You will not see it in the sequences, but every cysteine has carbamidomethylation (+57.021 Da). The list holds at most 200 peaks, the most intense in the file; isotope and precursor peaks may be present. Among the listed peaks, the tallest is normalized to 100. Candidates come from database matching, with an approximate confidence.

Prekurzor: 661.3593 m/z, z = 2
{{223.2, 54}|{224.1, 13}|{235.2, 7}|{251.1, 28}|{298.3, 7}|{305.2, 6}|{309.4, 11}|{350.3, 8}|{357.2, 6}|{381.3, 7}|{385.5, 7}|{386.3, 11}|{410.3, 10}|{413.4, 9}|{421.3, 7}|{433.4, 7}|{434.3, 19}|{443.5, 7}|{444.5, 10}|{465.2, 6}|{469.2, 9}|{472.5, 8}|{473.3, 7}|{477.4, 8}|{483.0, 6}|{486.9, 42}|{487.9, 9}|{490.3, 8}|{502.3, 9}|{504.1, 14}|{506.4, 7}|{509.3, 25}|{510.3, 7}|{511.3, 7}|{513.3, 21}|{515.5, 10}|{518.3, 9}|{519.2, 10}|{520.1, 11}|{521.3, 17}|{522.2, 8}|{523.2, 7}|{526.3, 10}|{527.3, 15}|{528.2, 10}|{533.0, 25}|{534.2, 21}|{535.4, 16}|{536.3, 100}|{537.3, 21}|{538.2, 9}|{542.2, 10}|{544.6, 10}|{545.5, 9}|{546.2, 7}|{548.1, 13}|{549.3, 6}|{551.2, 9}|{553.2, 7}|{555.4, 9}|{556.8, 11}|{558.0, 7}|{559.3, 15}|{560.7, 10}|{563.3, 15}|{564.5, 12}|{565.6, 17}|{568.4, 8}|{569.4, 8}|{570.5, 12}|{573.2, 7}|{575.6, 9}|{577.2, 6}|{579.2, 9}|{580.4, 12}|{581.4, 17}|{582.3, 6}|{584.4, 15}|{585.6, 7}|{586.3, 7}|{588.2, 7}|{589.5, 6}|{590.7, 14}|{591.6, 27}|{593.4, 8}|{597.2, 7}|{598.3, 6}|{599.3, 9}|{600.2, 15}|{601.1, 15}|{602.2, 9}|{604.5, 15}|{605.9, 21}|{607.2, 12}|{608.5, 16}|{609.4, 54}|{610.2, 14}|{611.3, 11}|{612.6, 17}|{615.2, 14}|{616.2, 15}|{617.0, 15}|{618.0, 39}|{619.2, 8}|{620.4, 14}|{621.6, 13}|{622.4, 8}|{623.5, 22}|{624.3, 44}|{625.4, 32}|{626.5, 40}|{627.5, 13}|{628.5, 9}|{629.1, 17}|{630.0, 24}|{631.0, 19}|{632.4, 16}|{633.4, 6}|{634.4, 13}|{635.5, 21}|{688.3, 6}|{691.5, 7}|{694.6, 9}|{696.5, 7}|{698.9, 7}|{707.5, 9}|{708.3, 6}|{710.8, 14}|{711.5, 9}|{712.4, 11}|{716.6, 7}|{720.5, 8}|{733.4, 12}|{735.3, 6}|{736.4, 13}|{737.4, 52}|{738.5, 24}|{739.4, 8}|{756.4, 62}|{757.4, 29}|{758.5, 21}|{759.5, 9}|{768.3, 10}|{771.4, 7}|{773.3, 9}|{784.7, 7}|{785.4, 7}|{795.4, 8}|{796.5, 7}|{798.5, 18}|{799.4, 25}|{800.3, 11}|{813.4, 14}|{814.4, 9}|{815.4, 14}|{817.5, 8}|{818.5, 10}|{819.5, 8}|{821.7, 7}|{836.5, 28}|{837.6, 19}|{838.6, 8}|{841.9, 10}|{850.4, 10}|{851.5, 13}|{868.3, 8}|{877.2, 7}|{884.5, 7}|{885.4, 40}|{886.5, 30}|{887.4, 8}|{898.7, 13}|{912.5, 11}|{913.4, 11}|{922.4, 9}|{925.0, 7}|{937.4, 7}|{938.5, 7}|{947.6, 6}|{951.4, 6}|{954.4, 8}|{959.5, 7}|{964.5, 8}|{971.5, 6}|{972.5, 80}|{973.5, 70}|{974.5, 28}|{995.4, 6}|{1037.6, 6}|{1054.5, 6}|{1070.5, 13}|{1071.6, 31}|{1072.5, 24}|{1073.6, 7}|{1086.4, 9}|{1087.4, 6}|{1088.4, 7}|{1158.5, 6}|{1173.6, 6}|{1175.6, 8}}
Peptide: SYVSEK(+4)DVTSAK(+4) - 99%
Calculated mass: 1320.7013 Da; Precursor mass error: +2.1 ppm; Bond coverage: 8 of 11; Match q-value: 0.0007; Taxon: Homo sapiens; Neutral mass: 1320.704 Da
Peak annotations: 223.2 = a(2), 251.1 = b(2), 410.3 = y(4), 486.9 = y(9)^2, 509.3 = y(5), 510.3 = y(5) 13C, 536.3 = y(10)^2, 548.1 = b(5)-H2O, 618.0 = y(11)^2, 624.3 = y(6), 756.4 = y(7), 757.4 = y(7) 13C, 785.4 = a(7), 795.4 = b(7)-H2O, 813.4 = b(7), 814.4 = b(7) 13C, 884.5 = a(8), 885.4 = y(8), 886.5 = y(8) 13C, 912.5 = b(8), 972.5 = y(9), 995.4 = b(9)-H2O, 1054.5 = y(10)-NH3, 1071.6 = y(10), 1072.5 = y(10) 13C

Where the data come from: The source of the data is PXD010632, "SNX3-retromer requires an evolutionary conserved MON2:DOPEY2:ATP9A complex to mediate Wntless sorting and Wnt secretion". Source organism: Homo sapiens. Sample details: strain: RPE-1; material: cell lysate; extract: GFP nanotrap immunoprecipitation; silac channels: GFP (light), GFP-SNX3 (medium), GFP-SNX12 (heavy). Protease for the digest: trypsin. Fragmentation was carried out by CID, with LTQ Orbitrap Velos as the instrument. Low-resolution MS/MS; allow 0.5 m/z on fragment masses.